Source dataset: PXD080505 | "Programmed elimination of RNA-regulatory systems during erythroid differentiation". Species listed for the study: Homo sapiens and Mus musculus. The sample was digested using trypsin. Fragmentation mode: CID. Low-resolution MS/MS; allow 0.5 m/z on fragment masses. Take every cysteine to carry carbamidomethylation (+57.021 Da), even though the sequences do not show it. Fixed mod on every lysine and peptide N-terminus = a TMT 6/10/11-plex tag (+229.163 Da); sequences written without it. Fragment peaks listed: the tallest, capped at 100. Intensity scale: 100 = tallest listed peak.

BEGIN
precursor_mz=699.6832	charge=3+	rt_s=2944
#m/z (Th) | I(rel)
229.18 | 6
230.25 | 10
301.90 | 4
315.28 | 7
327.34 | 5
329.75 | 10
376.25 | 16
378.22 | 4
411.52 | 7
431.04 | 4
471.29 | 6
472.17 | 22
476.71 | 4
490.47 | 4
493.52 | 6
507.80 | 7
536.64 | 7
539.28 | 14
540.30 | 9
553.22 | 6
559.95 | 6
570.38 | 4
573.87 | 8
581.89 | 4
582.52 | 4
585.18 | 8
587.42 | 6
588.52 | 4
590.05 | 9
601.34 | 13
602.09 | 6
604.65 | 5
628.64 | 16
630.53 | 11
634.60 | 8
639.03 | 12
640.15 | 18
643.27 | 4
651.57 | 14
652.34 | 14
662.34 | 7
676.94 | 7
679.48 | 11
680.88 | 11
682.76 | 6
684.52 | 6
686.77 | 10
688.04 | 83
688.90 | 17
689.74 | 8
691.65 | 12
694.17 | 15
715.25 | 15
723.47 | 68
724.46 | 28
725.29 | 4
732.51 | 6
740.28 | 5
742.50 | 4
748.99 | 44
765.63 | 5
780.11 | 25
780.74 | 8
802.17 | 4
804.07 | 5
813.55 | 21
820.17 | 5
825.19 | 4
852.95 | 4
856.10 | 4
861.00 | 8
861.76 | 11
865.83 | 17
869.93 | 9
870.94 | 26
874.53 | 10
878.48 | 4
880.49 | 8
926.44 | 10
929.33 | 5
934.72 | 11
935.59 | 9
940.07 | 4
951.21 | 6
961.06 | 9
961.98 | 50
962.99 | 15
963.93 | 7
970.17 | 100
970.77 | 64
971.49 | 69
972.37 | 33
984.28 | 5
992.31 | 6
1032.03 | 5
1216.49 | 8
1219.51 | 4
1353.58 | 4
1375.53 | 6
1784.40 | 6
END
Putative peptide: LEENYNMNDALYK and a sodium ion in place of a proton (+21.982 Da), position not fixed by the fragments
Probability correct: 90%
What each peak is:
| m/z | ion |
|---|---|
| 376.25 | y1 |
| 539.28 | y2 |
| 652.34 | y3 |
| 691.65 | y9++ |
| 748.99 | y10++ |
| 813.55 | y11++ |
| 472.17 | b2 |
| 601.34 | b3 |
| 715.25 | b4 |
| 878.48 | b5 |
| 992.31 | b6 |
| 688.04 | b9++ |
| 780.11 | b11++ |
| 861.76 | b12++ |
| 315.28 | a1 |
| 723.47 | y4 or b10++ |